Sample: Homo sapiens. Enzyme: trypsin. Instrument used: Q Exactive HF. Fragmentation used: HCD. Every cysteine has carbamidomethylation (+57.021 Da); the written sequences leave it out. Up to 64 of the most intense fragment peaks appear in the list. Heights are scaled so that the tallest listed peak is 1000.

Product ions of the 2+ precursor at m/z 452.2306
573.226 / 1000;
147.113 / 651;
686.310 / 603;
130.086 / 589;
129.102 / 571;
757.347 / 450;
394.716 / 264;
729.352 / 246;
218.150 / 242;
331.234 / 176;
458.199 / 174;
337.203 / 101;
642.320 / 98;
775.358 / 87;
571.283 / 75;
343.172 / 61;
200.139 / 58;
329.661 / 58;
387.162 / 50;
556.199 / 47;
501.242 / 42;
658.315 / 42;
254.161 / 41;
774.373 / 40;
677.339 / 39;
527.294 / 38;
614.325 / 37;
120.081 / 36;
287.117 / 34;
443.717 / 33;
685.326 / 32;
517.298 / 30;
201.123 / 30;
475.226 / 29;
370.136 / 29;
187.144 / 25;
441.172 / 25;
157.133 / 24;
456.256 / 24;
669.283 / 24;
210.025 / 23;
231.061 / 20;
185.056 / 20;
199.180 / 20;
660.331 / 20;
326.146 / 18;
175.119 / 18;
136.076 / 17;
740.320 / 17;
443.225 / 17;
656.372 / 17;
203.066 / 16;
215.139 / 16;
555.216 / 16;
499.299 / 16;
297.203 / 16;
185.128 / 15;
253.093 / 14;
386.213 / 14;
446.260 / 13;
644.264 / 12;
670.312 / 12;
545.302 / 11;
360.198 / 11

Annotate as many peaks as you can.
- 147.113: y1+
- 686.310: b6+
- 130.086: y1-NH3+
- 129.102: y1-H2O+
- 757.347: b7+
- 729.352: a7+
- 218.150: y2+
- 642.320: y6-H2O+
- 775.358: y7+
- 571.283: y5-H2O+
- 200.139: y2-H2O+
- 658.315: a6+
- 443.717: parent-NH3++
- 201.123: y2-NH3+
- 669.283: b6-NH3+
- 660.331: y6+
- 740.320: b7-NH3+
- 443.225: b4+

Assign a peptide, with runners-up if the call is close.
* KDAQDQAK 95%